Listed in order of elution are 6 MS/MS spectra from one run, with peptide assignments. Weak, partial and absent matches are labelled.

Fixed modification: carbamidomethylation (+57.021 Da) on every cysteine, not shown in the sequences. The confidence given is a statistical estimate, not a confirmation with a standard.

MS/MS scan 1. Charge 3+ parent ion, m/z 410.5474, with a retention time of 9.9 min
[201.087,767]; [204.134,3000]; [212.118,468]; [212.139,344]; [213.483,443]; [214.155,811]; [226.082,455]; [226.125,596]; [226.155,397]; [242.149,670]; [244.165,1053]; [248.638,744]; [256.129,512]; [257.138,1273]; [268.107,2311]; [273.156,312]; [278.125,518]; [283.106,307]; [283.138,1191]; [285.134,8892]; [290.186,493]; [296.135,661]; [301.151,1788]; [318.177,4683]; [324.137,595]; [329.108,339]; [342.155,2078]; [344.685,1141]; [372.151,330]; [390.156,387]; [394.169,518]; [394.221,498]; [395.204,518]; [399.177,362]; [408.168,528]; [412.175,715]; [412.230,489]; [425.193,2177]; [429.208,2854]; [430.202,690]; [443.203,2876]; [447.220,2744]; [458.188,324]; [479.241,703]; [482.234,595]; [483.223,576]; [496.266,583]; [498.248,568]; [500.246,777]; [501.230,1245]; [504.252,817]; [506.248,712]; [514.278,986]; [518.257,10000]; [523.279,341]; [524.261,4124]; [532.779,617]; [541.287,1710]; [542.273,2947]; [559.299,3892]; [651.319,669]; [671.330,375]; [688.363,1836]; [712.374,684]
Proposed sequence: FHGTVK[Acetyl]AENGK - 0.99
Annotation: int. AE = 201.087 | y(2) = 204.134 | int. K[Acetyl]A-CO = 214.155 | int. K[Acetyl]A = 242.149 | a(2) = 257.138 | int. HGT-H2O = 278.125 | b(2) = 285.134 | int. HGT = 296.135 | y(3)-NH3 = 301.151 | y(3) = 318.177 | b(3) = 342.155 | y(6)++ = 344.685 | int. AENG = 372.151 | y(7)++ = 394.221 | int. HGTV = 395.204 | b(4)-H2O = 425.193 | y(4)-H2O = 429.208 | b(4) = 443.203 | y(4) = 447.220 | y(5)-H2O = 500.246 | y(5)-NH3 = 501.230 | a(5) = 514.278 | y(5) = 518.257 | b(5)-H2O = 524.261 | y(10)-H2O++ = 532.779 | b(5) = 542.273 | y(6)-NH3 = 671.330 | y(6) = 688.363 | b(6) = 712.374

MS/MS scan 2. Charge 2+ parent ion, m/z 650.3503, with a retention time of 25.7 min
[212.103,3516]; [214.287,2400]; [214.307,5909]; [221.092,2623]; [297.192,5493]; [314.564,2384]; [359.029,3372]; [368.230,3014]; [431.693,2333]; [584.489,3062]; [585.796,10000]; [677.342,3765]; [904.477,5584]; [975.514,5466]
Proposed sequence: GPGLAVQSGDK[Acetyl]TK - 0.75; GPGLAVQSGDKTK[Acetyl] - 0.15
Annotation for the first candidate: b(3) = 212.103 | y(6) = 677.342 | y(8) = 904.477 | y(9) = 975.514

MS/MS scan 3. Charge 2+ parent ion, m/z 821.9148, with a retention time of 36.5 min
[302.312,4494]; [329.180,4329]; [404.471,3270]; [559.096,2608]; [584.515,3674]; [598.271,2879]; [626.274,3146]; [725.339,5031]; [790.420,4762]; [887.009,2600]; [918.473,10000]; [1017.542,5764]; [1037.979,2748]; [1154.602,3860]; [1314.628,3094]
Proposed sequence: TGK[Acetyl]CHVQTIQLCR - 0.85; anything else - 0.15
Annotation: b(3) = 329.180 | a(5) = 598.271 | b(5) = 626.274 | b(6) = 725.339 | y(6) = 790.420 | y(7) = 918.473 | y(8) = 1017.542 | y(9) = 1154.602 | y(10) = 1314.628

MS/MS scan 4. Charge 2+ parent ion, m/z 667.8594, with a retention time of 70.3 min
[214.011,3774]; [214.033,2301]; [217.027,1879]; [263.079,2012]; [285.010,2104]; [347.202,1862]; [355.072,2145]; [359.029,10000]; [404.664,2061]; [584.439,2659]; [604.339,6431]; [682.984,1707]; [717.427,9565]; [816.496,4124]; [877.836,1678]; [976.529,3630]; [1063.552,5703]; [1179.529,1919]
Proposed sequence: SALSCVISK[Acetyl]TAR - 0.99
Annotation: y(3) = 347.202 | y(5) = 604.339 | y(6) = 717.427 | y(7) = 816.496 | y(8) = 976.529 | y(9) = 1063.552

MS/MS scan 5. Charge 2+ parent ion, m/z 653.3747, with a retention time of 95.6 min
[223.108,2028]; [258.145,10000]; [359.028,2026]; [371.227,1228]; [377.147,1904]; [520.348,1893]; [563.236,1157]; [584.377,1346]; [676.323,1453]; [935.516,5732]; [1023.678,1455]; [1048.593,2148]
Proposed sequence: SK[Acetyl]ISVNDFIIK - 0.75; [Acetyl]-SKISVNDFIIK - 0.10
Annotation for the first candidate: b(2) = 258.145 | b(3) = 371.227 | int. NDF = 377.147 | y(4) = 520.348 | y(8) = 935.516 | y(9) = 1048.593

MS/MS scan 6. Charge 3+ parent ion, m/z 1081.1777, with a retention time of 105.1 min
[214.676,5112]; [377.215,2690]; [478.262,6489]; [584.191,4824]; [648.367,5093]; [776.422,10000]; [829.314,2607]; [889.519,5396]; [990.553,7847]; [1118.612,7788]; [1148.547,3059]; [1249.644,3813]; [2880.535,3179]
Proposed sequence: LLEDGEDFNLGDALDSSNSMQTIQK[Acetyl]TTTR - 0.90
Annotation: y(3) = 377.215 | y(4) = 478.262 | y(5) = 648.367 | y(6) = 776.422 | y(7) = 889.519 | y(8) = 990.553 | y(9) = 1118.612 | y(10) = 1249.644

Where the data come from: Source organism: Homo sapiens. Sample conditions: strain: HepG2; material: cells; health: hepatoblastoma; genotype: wild type; extract: lysine acetylation peptide enrichment (pan anti-Kac). Peptides were produced with trypsin as the protease. Fragment spectra were generated by HCD and measured on Q Exactive HF.